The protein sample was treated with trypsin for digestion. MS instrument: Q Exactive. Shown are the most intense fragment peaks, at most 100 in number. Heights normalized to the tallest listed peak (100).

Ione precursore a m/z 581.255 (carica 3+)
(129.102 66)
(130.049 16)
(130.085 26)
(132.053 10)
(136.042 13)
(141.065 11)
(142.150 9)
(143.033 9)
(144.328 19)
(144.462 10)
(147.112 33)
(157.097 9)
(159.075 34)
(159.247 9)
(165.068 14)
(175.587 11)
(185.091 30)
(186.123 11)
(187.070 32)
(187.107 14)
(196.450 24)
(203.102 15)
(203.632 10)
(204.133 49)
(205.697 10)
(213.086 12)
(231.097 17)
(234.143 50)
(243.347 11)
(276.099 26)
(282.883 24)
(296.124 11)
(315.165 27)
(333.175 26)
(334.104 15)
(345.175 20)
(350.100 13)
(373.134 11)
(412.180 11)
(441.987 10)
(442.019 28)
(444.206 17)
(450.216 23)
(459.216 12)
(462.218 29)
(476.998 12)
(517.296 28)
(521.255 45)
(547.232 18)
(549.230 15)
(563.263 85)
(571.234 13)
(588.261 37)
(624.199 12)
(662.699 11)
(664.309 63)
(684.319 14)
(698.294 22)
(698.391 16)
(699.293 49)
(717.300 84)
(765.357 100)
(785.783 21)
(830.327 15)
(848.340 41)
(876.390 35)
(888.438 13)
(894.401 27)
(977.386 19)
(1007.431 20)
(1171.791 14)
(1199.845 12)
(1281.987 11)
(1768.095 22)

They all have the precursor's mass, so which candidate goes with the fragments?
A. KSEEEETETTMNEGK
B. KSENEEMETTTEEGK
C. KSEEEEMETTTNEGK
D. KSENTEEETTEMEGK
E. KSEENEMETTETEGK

The peptide is KSENEEMETTTEEGK (B). Series b and y, matched ions: 5 for A, 15 for B, 5 for C, 6 for D and 13 for E.

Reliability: very high
What each peak is: y1-H2O at 129.102, y1-NH3 at 130.085, y1 at 147.112, int(EG-CO) at 159.075, int(TT-H2O) at 185.091, y2-H2O at 186.123, int(EG) at 187.070, y2-NH3 at 187.107, int(TT) at 203.102, y2 at 204.133, int(ET-H2O) at 213.086, int(ET) at 231.097, y3-H2O at 315.165, y3 at 333.175, b3 at 345.175, int(ENE) at 373.134, y4-H2O at 444.206, b4 at 459.216, y4 at 462.218, y5 at 563.263, b5-NH3 at 571.234, b5 at 588.261, y6 at 664.309, y12++ at 699.293, b6 at 717.300, y7 at 765.357, b7-H2O at 830.327, b7 at 848.340, y8-H2O at 876.390, y8 at 894.401, b8 at 977.386, y9-H2O at 1007.431